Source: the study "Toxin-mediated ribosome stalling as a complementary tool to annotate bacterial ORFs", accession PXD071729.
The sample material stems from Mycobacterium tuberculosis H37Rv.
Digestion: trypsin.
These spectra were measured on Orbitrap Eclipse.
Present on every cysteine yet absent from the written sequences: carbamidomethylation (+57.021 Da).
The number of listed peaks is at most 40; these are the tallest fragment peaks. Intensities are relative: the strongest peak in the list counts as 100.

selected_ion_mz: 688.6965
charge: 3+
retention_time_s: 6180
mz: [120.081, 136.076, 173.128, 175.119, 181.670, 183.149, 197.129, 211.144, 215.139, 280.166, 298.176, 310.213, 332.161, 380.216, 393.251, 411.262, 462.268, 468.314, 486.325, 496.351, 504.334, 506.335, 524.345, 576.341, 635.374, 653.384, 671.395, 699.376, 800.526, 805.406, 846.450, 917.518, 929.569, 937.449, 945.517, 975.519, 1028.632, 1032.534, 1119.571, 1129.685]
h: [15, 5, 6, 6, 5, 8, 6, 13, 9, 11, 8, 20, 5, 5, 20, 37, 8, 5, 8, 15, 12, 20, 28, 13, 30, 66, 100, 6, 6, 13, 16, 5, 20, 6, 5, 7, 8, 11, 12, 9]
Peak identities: 846.450 b7+, 120.081 imm. F, 805.406 y7+, 1119.571 y11+, 1032.534 b9+, 462.268 y4+, 975.519 y9+, 699.376 b6+, 175.119 y1+, 917.518 a8+, 945.517 b8+
Call: RNEVISFVSGGLDDLSISR
Confidence: 90%
Mods: none; Molecular formula: C88H146N26O31; Error: +1.4 ppm; Matched intensity: 17%; Bond coverage: 8 of 18; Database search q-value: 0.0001; Protein: Methionine--tRNA ligase (metG, P9WFU5); Protein positions: 190-208; Organism: Mycobacterium tuberculosis; Order not shown by the fragments: R1-S6, G11-L12, D13-L15, S16-S18
Probable co-eluting peptide: FTTVETAVLAVVK (2+, m/z 689.40): 800.526 y8+, 929.569 y9+, 1028.632 y10+, 1129.685 y11+